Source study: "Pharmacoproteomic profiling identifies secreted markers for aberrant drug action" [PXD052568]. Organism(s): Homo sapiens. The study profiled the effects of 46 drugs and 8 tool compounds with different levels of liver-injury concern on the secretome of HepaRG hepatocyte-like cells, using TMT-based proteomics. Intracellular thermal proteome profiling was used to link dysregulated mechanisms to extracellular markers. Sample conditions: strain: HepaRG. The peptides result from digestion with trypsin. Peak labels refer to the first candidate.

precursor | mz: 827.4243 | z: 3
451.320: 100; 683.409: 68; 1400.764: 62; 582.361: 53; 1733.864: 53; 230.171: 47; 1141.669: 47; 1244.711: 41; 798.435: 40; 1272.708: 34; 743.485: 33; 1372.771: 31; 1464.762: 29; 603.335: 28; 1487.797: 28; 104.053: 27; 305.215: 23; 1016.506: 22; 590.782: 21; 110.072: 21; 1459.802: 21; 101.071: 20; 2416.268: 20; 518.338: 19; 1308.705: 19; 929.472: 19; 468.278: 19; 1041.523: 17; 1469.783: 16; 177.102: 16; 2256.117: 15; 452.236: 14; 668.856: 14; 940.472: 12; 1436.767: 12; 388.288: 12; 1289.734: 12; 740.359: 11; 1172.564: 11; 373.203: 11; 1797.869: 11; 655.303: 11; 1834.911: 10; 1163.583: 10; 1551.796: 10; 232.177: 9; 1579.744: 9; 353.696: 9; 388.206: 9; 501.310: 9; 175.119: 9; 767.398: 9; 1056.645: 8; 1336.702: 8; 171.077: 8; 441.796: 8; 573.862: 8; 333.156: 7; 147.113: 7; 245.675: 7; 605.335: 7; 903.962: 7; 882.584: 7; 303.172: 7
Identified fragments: 101.071 Imm-Q, 104.053 Imm-M, 305.215 cleaved tag, 373.203 b4-NH3^2, 451.320 y1, 501.310 b2-NH3, 518.338 b2, 582.361 y2, 603.335 b9^2, 668.856 b10^2, 683.409 y3, 767.398 b12-H2O^2, 798.435 y4, 929.472 y5, 1016.506 y6, 1141.669 b9-CH4SO, 1272.708 b10-CH4SO, 1308.705 a10, 1336.702 b10, 1400.764 b11-CH4SO, 1436.767 a11, 1464.762 b11, 1487.797 b12-CH4SO, 1551.796 b12, 1733.864 b14-CH4SO, 1797.869 b14, 1834.911 b15-CH4SO
Suggested sequence: [TMTpro]-GRPM[Oxidation]VISSGMQSMDTMK[TMTpro], probability 98%
Calculated monoisotopic mass: 2479.2552 Da; Precursor error: -1.7 ppm; Share of listed intensity explained: 59%; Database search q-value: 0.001; Species: Homo sapiens